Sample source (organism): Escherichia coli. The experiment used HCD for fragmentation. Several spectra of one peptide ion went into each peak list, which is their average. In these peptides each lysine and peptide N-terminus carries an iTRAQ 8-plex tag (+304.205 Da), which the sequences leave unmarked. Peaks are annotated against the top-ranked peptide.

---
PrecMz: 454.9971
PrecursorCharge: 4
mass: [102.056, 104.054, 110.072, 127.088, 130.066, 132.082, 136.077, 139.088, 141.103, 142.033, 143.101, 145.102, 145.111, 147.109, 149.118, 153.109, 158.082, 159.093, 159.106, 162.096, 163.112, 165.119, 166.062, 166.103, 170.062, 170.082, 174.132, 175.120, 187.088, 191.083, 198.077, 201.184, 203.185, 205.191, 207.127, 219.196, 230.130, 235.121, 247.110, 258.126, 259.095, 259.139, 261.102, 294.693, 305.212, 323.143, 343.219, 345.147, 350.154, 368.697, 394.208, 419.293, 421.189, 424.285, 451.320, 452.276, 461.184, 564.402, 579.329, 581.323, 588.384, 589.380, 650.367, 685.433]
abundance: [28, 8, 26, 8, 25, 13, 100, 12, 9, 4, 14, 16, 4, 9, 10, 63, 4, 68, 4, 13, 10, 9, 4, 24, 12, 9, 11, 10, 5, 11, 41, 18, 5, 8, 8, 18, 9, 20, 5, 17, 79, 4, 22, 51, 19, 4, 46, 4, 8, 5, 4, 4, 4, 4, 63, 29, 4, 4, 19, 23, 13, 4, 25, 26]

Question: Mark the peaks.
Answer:
451.320,y1 +K
588.384,y2 +H
294.693,y2^2
685.433,y3 +P
343.219,y3^2
452.276,b1 +F
581.323,b2 +E
424.285,a1
421.189,internal YWA
102.056,E immonium
104.054,M immonium
110.072,H immonium
136.077,Y immonium
159.093,W immonium
305.212,cleaved tag
589.380,y2 13C

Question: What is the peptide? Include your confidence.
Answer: FEYWAMPHK
Certainty: 99%
Not ruled out: none